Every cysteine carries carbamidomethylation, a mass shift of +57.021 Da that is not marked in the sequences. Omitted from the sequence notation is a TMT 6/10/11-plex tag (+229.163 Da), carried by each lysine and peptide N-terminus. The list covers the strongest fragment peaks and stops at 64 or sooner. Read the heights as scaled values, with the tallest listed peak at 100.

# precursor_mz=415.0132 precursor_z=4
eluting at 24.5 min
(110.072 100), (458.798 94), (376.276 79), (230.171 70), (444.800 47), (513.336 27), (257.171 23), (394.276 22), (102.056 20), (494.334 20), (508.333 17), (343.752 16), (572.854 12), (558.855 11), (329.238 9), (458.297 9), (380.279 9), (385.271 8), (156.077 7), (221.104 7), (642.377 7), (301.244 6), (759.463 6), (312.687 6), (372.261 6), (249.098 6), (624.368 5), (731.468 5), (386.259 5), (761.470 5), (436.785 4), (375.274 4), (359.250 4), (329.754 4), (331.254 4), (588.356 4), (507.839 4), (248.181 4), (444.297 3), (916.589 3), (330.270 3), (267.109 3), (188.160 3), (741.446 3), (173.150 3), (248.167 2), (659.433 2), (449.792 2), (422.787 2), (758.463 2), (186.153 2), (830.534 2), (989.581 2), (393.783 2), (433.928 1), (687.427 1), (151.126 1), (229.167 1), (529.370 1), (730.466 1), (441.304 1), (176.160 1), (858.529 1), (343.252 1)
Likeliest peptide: VKTEVEHK
ID confidence: secure, 99%
Calculated mass: 1656.0179 Da
Precursor error: +3.5 ppm
Intensity explained: 73%
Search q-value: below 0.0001
From protein: Titin (Ttn, A2ASS6)
Taxon: Mus musculus
Neutral mass: 1656.024 Da
Residues the ladder does not order: none
Marked peaks:
(110.072 100) (imm(H)), (458.798 94) (b4++), (376.276 79) (y1+), (230.171 70) (tag ion), (444.800 47) (?), (513.336 27) (y2+), (257.171 23) (y2++), (394.276 22) (b3++), (102.056 20) (imm(E)), (494.334 20) (?), (508.333 17) (b5++), (343.752 16) (b2++), (572.854 12) (b6++), (558.855 11) (?), (329.238 9) (b1+), (458.297 9) (?), (380.279 9) (?), (385.271 8) (b3-H2O++), (156.077 7) (?), (221.104 7) (?), (642.377 7) (y3+), (301.244 6) (a1+), (759.463 6) (?), (312.687 6) (y3-H2O++), (372.261 6) (?), (249.098 6) (int EH-H2O), (624.368 5) (y3-H2O+), (731.468 5) (?), (386.259 5) (?), (761.470 5) (?), (436.785 4) (?), (375.274 4) (?), (359.250 4) (y1-NH3+), (329.754 4) (?), (331.254 4) (?), (588.356 4) (int KTE), (507.839 4) (?), (248.181 4) (?), (444.297 3) (?), (916.589 3) (b4+), (330.270 3) (?), (267.109 3) (int EH), (188.160 3) (?), (741.446 3) (y4+), (173.150 3) (?), (248.167 2) (?), (659.433 2) (?), (449.792 2) (b4-H2O++), (422.787 2) (?), (758.463 2) (?), (186.153 2) (?), (830.534 2) (?), (989.581 2) (?), (393.783 2) (?), (433.928 1) (?), (687.427 1) (int KTEV), (151.126 1) (?), (229.167 1) (?), (529.370 1) (?), (730.466 1) (?), (441.304 1) (?), (176.160 1) (?), (858.529 1) (?), (343.252 1) (?)

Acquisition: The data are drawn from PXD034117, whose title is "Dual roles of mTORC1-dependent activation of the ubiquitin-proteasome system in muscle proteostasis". The analysed material came from Mus musculus. Experimental condition: material: skeletal muscle. Digest: trypsin. Instrument: Q Exactive HF.